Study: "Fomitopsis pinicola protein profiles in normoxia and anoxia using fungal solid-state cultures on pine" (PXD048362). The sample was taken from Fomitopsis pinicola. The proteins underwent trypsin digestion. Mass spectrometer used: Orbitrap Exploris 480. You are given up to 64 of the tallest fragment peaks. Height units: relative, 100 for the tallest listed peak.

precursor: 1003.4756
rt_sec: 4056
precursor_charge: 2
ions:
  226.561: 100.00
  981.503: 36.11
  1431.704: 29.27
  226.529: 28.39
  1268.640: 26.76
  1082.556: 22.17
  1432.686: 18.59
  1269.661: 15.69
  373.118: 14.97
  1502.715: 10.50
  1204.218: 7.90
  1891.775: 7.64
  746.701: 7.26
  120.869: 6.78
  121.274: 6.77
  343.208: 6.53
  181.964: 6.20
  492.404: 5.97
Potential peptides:
  ENM[+15.9949]LAYWTPEVANQPAR (confidence 90%)
Modified residues: oxidation on M3
Calculated monoisotopic mass: 2004.9364 Da
Precursor mass error: +0.1 ppm
Intensity explained: 41%
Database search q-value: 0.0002
Peaks accounted for: 343.208: y3; 373.118: b3-H2O; 981.503: y9; 1082.556: y10; 1268.640: y11; 1431.704: y12; 1502.715: y13